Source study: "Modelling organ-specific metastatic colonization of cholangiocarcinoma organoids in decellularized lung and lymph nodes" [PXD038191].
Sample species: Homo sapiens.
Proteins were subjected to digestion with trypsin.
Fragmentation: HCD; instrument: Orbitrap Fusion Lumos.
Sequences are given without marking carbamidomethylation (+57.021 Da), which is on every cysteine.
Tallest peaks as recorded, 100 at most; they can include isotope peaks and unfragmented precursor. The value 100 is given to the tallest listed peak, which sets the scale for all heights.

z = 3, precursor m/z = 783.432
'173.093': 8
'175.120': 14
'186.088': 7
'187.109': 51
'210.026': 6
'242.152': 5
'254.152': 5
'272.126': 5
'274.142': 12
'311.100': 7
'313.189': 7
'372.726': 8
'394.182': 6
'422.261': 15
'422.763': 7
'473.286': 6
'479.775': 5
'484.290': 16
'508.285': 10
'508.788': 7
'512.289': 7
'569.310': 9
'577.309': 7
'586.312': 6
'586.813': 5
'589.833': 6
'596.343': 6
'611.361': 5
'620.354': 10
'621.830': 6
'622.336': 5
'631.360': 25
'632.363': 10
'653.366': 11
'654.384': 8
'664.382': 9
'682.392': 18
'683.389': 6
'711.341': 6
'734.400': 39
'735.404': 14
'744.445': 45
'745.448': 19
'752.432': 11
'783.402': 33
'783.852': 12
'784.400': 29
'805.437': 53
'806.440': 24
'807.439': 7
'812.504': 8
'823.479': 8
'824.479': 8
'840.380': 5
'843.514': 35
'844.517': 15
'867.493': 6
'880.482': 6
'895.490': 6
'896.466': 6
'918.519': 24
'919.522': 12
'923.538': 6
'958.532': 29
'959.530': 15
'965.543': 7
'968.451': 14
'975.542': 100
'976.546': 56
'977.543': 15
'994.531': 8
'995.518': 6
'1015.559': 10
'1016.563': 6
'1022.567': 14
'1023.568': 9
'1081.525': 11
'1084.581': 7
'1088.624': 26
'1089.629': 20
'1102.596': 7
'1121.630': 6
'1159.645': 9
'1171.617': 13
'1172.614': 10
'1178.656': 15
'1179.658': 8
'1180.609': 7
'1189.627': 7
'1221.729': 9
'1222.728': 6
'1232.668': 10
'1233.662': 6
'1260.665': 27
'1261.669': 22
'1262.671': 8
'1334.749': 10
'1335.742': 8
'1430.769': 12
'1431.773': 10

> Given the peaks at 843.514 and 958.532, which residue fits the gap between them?
Gap of 115.018 observed, consistent with residue mass 115.027 for aspartate (D).

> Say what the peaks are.
- 175.12: y1
- 473.29: y4
- 620.35: y5
- 734.40: y6
- 805.44: y7
- 918.52: y8
- 975.54: y9
- 1088.62: y10
- 484.29: b4
- 631.36: b5
- 744.45: b6
- 372.73: b6++
- 843.51: b7
- 422.26: b7++
- 958.53: b8
- 479.78: b8++
- 1015.56: b9
- 508.29: b9++
- 1102.60: b10
- 1189.63: b11
- 1260.67: b12
- 1430.77: b14
- 1084.58: b10-H2O
- 1171.62: b11-H2O
- 586.31: b11-H2O++
- 621.83: b12-H2O++
- 1232.67: a12
- 186.09: int(AN)
- 242.15: int(ALG)
- 272.13: int(VDG)
- 422.76: b7++ isotope
- 508.79: b9++ isotope
- 586.81: b11-H2O++ isotope
- 622.34: b12-H2O++ isotope
- 632.36: b5 isotope
- 735.40: y6 isotope
- 745.45: b6 isotope
- 806.44: y7 isotope
- 807.44: y7 2nd isotope
- 844.52: b7 isotope
- 919.52: y8 isotope
- 959.53: b8 isotope
- 976.55: y9 isotope
- 977.54: y9 2nd isotope
- 1016.56: b9 isotope
- 1089.63: y10 isotope
- 1172.61: b11-H2O isotope
- 1233.66: a12 isotope
- 1261.67: b12 isotope
- 1262.67: b12 2nd isotope
- 1431.77: b14 isotope

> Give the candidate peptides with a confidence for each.
RDIVFLVDGSSALGLANFNAIR
How sure: very high
Other possibilities: none